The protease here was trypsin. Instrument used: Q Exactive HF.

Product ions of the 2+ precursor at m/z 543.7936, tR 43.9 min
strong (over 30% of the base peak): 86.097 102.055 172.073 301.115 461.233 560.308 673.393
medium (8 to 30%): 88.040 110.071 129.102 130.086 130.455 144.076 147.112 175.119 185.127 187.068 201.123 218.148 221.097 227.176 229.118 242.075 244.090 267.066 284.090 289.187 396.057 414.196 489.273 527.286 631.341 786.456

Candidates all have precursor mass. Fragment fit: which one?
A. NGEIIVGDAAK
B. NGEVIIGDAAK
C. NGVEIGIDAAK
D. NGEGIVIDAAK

A, i.e. NGEIIVGDAAK.

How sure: 0.99
Explained peaks: 86.097 imm. L/I; 88.040 imm. D; 102.055 imm. E; 129.102 y1-H2O; 130.086 y1-NH3; 144.076 a2; 147.112 y1; 172.073 b2; 201.123 y2-NH3; 218.148 y2; 227.176 II internal; 284.090 b3-NH3; 289.187 y3; 301.115 b3; 414.196 b4; 461.233 y5; 527.286 b5; 560.308 y6; 673.393 y7